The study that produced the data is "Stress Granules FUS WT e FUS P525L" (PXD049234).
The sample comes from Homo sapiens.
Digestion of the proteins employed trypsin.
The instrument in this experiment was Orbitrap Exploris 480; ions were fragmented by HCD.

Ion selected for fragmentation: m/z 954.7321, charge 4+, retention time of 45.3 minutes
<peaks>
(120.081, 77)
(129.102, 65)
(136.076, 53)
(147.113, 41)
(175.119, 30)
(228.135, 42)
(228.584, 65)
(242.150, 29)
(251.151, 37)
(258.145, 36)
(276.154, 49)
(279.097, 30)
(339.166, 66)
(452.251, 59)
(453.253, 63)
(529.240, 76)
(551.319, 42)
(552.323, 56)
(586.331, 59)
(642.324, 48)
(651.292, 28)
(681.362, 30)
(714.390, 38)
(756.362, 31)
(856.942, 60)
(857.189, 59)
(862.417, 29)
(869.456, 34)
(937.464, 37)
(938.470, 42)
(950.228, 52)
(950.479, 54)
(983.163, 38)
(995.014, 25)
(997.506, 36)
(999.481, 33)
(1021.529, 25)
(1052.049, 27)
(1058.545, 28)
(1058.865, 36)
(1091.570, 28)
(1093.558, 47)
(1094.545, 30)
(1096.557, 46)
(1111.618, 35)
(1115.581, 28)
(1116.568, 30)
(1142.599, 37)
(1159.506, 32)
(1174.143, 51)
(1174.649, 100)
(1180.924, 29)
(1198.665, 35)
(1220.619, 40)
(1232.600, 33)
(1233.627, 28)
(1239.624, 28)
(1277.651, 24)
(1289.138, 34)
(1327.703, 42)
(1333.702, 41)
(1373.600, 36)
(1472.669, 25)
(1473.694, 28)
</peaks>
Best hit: DYIHINIGALELSANHNILQIVDVC(+57.02)HDVEKDEK with an M+1 precursor
Confidence: 85%
Also possible: -
Intensity explained: 37%; Bonds covered: 17 of 32; Source protein: Probable ATP-dependent RNA helicase DDX5 (DDX5, P17844); Location: 296-328; Species: Homo sapiens; Precursor neutral mass: 3814.899 Da (M+1 peak)
Peak annotations:
  129.10 y1-H2O+
  136.08 imm Y
  147.11 y1+
  242.15 int IGA
  258.15 y2-H2O+
  276.15 y2+
  279.10 b2+
  529.24 b4+
  642.32 b5+
  756.36 b6+
  862.42 y7+
  869.46 b7+
  938.47 b17++
  950.23 precursor-NH3++++
  950.48 precursor-NH3++++ isotope
  995.01 b18++
  997.51 b9+
  999.48 y8+
  1058.55 y28+++
  1093.56 b10-NH3+
  1115.58 b20++
  1159.51 y9+
  1239.62 b11+
  1373.60 y11+
  1472.67 y12+